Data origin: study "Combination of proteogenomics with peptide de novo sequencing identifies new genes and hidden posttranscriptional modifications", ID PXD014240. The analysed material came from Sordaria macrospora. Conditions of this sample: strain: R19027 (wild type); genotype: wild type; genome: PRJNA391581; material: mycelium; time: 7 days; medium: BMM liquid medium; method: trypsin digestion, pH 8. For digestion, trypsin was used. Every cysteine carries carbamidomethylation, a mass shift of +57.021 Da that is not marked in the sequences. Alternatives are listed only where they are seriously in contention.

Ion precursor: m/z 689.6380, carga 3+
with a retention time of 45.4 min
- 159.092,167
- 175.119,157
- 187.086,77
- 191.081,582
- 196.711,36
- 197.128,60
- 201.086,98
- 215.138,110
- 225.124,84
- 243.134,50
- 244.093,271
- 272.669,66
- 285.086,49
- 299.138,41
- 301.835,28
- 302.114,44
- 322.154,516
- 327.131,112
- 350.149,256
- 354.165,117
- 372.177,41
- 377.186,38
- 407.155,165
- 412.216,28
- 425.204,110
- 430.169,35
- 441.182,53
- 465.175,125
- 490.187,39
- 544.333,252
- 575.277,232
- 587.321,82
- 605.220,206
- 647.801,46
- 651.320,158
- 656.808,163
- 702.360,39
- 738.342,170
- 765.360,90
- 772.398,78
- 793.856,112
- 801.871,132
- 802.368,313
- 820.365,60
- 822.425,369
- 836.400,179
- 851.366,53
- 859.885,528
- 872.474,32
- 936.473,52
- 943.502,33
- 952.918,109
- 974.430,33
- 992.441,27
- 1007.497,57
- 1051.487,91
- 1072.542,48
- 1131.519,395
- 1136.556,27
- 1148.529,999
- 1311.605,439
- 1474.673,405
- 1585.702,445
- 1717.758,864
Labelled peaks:
175.119 y1 +R
544.333 y5
272.669 y5++
822.425 y7 +YD
1051.487 y10 +GGD
1148.529 y11 +P
1311.605 y12 +Y
1474.673 y13 +Y
801.871 y14++ +Q
1717.758 y15 +D
350.149 b2 +YW
465.175 b3 +D
1131.519 y11-NH3
647.801 y12-NH3++
1585.702 y14-NH3
322.154 a2
244.093 DQ internal
299.138 YY-CO internal
302.114 WD internal
327.131 YY internal
407.155 DQY internal
430.169 WDQ internal
605.220 PGGDYD internal
159.092 imm(W)
Peptide matches: {"YWDQYYPGGDYDAAARR": "very strong, 99%"}
Molecular formula: C94H123N25O29; Precursor mass error: +0.2 ppm; Matched intensity: 61%; Bond coverage: 9 of 16; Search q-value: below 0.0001; Source protein: EB1 C-terminal domain-containing protein (SMACR_06655, A0A8S8ZU95); Position in protein: 57-73; Taxon: Sordaria macrospora; Observed mass: 2065.892 Da
Likely interfering peptide: ELEAVANPIM[Oxidation]M[Oxidation]K/2 at m/z 689.34, with b2 243.134, b3 372.177, y3 441.182, y5 651.320, y6 765.360, y7 836.400